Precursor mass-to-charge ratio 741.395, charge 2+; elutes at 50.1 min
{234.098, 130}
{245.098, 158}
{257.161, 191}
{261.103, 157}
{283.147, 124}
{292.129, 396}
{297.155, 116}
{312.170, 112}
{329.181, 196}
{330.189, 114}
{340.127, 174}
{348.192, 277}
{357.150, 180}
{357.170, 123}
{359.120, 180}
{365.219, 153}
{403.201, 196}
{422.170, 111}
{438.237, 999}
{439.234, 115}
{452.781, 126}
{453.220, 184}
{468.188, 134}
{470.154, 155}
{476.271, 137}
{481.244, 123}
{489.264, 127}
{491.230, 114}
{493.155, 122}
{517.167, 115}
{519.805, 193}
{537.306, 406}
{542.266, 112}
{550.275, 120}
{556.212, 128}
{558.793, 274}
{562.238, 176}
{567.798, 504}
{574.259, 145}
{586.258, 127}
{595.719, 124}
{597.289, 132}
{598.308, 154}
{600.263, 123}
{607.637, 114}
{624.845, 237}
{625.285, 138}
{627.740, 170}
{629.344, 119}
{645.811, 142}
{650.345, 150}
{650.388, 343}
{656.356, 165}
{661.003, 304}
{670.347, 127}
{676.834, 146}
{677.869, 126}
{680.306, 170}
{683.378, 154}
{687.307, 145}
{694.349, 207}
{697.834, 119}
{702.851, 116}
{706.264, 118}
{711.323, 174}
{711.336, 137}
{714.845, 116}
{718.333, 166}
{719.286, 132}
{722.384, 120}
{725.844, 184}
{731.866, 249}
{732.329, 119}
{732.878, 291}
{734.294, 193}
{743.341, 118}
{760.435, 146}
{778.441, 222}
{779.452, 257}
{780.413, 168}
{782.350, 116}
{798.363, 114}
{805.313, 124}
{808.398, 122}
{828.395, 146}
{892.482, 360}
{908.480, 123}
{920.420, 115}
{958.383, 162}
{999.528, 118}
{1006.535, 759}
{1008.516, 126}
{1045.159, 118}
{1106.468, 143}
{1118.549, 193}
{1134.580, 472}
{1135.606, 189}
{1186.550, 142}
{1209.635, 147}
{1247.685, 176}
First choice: FSIQNNQLVYQK, 99%
PTMs: none
Elemental formula: C67H104N18O20
Calculated monoisotopic mass: 1480.7674 Da
Explained intensity: 30%
Cleavages seen: 8 of 11
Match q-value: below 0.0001
Termini: one end was not made by the enzyme
Order not fixed by the main ion series: F1-S2, Y10-K12
Peak labels: y2-H2O = 257.161 | int. SIQ = 329.181 | b3 = 348.192 | int. QNN = 357.150 | y3 = 438.237 | y4 = 537.306 | y9++ = 567.798 | y5 = 650.388 | b6-NH3 = 687.307 | precursor-NH3++ = 732.878 | y6 = 778.441 | y7 = 892.482 | y8 = 1006.535 | y9 = 1134.580 | y10 = 1247.685

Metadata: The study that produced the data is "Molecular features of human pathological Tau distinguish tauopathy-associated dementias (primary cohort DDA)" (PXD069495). Taxon: Homo sapiens. For digestion, trypsin was used. Mass spectrometer: timsTOF Pro.